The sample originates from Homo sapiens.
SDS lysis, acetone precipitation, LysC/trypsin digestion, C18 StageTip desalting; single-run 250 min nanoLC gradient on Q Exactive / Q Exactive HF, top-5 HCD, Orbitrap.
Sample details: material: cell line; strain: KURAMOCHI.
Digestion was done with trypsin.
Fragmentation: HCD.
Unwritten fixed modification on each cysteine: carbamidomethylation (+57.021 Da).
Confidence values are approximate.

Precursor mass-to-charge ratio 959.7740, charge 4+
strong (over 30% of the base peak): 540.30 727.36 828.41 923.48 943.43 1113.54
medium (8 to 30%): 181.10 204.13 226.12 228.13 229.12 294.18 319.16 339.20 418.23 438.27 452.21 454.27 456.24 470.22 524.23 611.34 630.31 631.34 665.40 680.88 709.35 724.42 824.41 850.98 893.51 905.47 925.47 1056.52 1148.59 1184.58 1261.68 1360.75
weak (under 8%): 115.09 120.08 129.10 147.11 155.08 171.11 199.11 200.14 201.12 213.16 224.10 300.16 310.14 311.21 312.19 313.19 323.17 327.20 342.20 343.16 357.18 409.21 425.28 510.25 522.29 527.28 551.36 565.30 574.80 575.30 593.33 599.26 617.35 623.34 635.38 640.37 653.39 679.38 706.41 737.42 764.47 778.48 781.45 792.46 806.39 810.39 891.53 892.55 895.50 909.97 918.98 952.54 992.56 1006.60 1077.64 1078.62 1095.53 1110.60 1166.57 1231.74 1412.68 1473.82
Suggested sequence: GPSVEPGSIVPQIVLNIDLAPTILDIAGLDTPPDVDGK - 0.99
PTMs: none
Elemental formula: C172H283N41O57
From protein: Extracellular sulfatase Sulf-1 (SULF1, Q8IWU6)
Residues: 346-383
Order taken from the database: G1-P2, S3-E5, P6-I9, P11-Q12, N16-A20, P21-L24, D25-I26, P33-D34
Identified fragments: 129.10 [y1-H2O] | 147.11 [y1] | 155.08 [b2] | 171.11 [internal GL] | 181.10 [internal PT-H2O] | 199.11 [internal PT] | 200.14 [internal LN-CO] | 201.12 [internal SI] | 204.13 [y2] | 213.16 [internal IV] | 224.10 [b3-H2O] | 226.12 [internal PQ] | 228.13 [internal LN] | 229.12 [internal VE] | 294.18 [internal PTI-H2O] | 300.16 [internal DLA] | 310.14 [internal PPD] | 312.19 [internal PTI] | 319.16 [y3] | 323.17 [b4-H2O] | 327.20 [internal VLN] | 339.20 [internal PQI] | 342.20 [internal IDL] | 343.16 [internal NID] | 357.18 [internal DIAG] | 409.21 [internal PPDV] | 418.23 [y4] | 425.28 [internal PTIL] | 438.27 [internal IVPQ] | 452.21 [b5-H2O] | 454.27 [internal PGSIV] | 456.24 [internal LNID] | 470.22 [b5] | 510.25 [internal PSVEP] | 524.23 [internal PPDVD] | 540.30 [internal PTILD] | 551.36 [internal PQIVL] | 630.31 [y6] | 653.39 [internal PTILDI] | 665.40 [internal PQIVLN] | 709.35 [y7-H2O] | 727.36 [y7] | 810.39 [y8-H2O] | 824.41 [b9] | 828.41 [y8] | 905.47 [b10-H2O] | 909.97 [y18-H2O++] | 918.98 [y18++] | 923.48 [b10] | 943.43 [y9] | 1056.52 [y10] | 1095.53 [y11-H2O] | 1113.54 [y11] | 1148.59 [b12] | 1166.57 [y12-H2O] | 1184.58 [y12] | 1261.68 [b13] | 1360.75 [b14] | 1412.68 [y14] | 1473.82 [b15]